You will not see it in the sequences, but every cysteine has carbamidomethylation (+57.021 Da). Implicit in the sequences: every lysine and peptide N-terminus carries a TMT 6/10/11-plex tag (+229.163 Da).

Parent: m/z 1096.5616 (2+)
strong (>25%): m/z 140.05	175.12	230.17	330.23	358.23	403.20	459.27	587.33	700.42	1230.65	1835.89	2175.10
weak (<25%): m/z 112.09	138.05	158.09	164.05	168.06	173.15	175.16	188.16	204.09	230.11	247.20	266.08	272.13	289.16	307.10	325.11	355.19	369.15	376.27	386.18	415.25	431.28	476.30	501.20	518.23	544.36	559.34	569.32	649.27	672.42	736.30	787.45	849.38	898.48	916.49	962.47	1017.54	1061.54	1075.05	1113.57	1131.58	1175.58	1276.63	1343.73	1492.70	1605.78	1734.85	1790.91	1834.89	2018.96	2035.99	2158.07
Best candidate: QTQISETNVILSMDNNR
Probability: 99%
Modified residues: only the fixed ones
Molecular formula: C87[13C]4H155N26[15N]O33S
Calculated mass: 2191.1106 Da
Error: -0.9 ppm
Explained intensity: 75%
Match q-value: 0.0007
Observed mass: 2191.109 Da
Peptide ends: one end was not made by the enzyme
Peaks accounted for:
y3+	403.20
tag ion	230.17
b1+	358.23
b3+	587.33
y1+	175.12
b4+	700.42
a1+	330.23
b2+	459.27
b9+	1230.65
y13+	1492.70
b8+	1131.58
b6+	916.49
y6+	736.30
a3+	559.34
y7+	849.38
b5+	787.45
y3-NH3+	386.18
y11+	1276.63
a4+	672.42
y8+	962.47
b7+	1017.54
y2-NH3+	272.13
y1-NH3+	158.09
b10+	1343.73
a2+	431.28
y14+	1605.78
R-NH3 immonium	112.09
b3-H2O+	569.32
y2+	289.16
int TQ	230.11
y10+	1175.58
y4+	518.23
b6-H2O+	898.48
y5+	649.27
y9+	1061.54
y16+	1834.89
b8-H2O+	1113.57
y4-NH3+	501.20

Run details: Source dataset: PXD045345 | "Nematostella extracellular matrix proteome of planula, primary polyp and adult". The sample derives from Nematostella vectensis. Experimental condition: material: decellularized mesoglea (extracellular matrix). Digestion enzyme: trypsin. These spectra were measured on Q Exactive.